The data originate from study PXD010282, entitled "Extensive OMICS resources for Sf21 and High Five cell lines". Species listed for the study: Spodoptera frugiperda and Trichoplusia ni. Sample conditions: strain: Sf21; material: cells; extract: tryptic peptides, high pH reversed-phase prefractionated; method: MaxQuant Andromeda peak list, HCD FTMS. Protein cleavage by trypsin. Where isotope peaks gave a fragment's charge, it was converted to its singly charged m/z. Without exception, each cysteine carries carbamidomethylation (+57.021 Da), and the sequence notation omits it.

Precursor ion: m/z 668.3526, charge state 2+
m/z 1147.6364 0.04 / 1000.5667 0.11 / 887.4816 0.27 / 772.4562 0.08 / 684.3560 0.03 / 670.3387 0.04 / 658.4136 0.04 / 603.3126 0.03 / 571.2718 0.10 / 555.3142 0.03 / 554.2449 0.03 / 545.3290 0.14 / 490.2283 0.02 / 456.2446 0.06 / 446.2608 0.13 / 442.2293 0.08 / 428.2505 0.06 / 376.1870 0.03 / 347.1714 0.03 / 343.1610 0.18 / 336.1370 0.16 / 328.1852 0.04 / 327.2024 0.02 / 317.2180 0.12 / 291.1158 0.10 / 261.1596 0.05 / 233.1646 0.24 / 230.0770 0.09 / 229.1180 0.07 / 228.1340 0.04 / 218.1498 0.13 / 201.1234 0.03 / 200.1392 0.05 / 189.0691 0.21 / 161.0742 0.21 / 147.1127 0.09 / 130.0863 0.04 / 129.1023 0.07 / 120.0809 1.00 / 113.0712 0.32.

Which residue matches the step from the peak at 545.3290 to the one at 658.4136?
Spacing 113.0846 -> leucine or isoleucine (L/I), residue mass 113.0841.

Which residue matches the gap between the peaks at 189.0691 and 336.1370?
gap=147.0679; residue=phenylalanine (F); residue mass=147.0684

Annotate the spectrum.
120.08 is immonium F | 129.10 is y1-18 | 130.09 is y1-17 | 147.11 is y1 | 161.07 is a2 | 189.07 is b2 | 200.14 is y2-18 | 201.12 is y2-17 | 218.15 is y2 | 228.13 is NI internal | 229.12 is ID internal | 230.08 is DN internal | 233.16 is FI-28 internal | 261.16 is FI internal | 317.22 is y3 | 327.20 is NIV internal | 328.19 is VEV internal | 336.14 is b3 | 343.16 is IDN internal | 376.19 is FID internal | 428.25 is y4-18 | 442.23 is DNIV internal | 446.26 is y4 | 456.24 is IDNI internal | 490.23 is FIDN internal | 545.33 is y5 | 658.41 is y6 | 772.46 is y7 | 887.48 is y8 | 1000.57 is y9 | 1147.64 is y10

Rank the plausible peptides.
GMFIDNIVEVAK
How sure: 99%

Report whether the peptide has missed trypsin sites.
It has none.

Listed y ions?
y1, y2, y3, y4, y5, y6, y7, y8, y9 and y10.

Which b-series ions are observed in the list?
b2 and b3.

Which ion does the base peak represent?
m/z 120.0809 represents immonium F, namely the immonium ion of phenylalanine.